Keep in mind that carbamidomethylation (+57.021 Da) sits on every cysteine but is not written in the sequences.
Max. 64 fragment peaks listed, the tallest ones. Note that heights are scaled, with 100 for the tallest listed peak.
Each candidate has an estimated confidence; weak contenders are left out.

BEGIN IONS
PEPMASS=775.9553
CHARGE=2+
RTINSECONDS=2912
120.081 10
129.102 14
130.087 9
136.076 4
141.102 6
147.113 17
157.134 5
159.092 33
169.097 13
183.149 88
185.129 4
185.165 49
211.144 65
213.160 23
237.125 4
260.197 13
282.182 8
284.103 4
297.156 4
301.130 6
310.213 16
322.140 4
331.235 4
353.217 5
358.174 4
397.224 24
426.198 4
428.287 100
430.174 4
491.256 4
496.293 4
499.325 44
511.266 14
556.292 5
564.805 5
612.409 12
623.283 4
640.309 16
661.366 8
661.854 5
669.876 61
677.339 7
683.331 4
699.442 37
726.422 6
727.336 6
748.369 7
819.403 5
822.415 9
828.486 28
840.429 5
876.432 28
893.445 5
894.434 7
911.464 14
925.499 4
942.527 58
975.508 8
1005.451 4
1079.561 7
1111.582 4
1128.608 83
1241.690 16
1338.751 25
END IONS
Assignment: VLPLWNESIAPAIK [very high]
Mods: none | Calculated monoisotopic mass: 1549.8868 Da | Error: +5.9 ppm | Bonds covered: 13 of 13
Explained peaks:
  428.287 y4
  183.149 internal LP-CO
  1128.608 y10
  211.144 internal LP
  669.876 y12^2
  942.527 y9
  185.165 a2
  499.325 y5
  699.442 y7
  159.092 imm(W)
  828.486 y8
  1338.751 y12
  397.224 internal PLW
  213.160 b2
  147.113 y1
  640.309 internal PLWNE
  1241.690 y11
  310.213 b3
  129.102 y1-H2O
  511.266 internal PLWN
  260.197 y2
  169.097 internal AP
  612.409 y6
  130.087 y1-NH3
  282.182 internal IAP
  661.366 y12-NH3^2
  141.102 internal AP-CO
  726.422 y13^2
  301.130 internal WN
  556.292 y10-NH3^2
  353.217 internal IAPA
  564.805 y10^2
  157.134 internal IA-CO
  331.235 y3
  1111.582 y10-NH3
  430.174 internal WNE
  185.129 internal IA
  925.499 y9-NH3

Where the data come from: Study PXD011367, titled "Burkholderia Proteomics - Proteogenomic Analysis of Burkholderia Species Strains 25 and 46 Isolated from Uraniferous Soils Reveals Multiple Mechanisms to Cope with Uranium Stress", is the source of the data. Sample species: Burkholderia sp. H5.7(2011). Sample conditions: strain: SRS-46; genome: SAMN08567954; material: cells; treatment: uranyl nitrate; dose: 1000 µM uranium; time: 1 day; medium: 4 M medium with 0.04% yeast extract. The peptides come from proteins digested with trypsin. MS/MS acquired on Q Exactive.